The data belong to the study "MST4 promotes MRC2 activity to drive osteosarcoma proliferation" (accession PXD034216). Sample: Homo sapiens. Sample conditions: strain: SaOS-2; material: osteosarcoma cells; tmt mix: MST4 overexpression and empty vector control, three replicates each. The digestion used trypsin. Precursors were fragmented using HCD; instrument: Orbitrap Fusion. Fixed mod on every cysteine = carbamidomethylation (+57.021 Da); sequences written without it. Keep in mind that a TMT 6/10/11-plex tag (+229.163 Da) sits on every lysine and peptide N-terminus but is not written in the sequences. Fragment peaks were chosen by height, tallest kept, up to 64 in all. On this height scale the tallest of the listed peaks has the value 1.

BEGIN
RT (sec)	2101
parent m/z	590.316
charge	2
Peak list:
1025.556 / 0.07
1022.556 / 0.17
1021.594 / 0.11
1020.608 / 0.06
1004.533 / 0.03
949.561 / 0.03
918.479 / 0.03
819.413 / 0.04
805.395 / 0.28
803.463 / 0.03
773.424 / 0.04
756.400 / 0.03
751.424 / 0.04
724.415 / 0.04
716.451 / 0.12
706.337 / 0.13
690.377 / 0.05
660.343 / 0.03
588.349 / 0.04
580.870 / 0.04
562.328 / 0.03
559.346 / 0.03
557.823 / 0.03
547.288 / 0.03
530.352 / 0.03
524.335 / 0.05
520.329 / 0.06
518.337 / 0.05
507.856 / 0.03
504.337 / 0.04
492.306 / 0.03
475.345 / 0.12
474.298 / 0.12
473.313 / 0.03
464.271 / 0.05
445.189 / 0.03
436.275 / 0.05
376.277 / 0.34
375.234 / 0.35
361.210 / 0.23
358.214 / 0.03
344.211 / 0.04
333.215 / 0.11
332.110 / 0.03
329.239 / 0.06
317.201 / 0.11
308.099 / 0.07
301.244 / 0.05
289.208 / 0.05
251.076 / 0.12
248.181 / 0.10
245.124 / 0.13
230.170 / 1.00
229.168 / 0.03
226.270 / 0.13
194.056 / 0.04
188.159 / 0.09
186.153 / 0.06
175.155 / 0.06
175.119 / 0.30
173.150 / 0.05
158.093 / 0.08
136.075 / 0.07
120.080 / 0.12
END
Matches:
- MIN[Deamidated]TDLSR, probability 90%
Molecular formula: C46[13C]4H87N12[15N]O17S
Explained intensity: 48%
Cleavages seen: 6 of 7
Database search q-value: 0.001
Protein: Large ribosomal subunit protein uL4 (RPL4, P36578)
Protein's organism: Homo sapiens
Measured neutral mass: 1178.617 Da
Order taken from the database: N3-T4
Peak identities: 175.119: y1, 375.234: y3, 706.337: y6, 819.413: y7, 361.210: b1, 474.298: b2, 690.377: b4, 805.395: b5, 918.479: b6, 158.093: y1-NH3, 245.124: y2-NH3, 333.215: a1, 332.110: int(N[Deamidated]TD), 445.189: int(IN[Deamidated]TD), 230.170: intact tag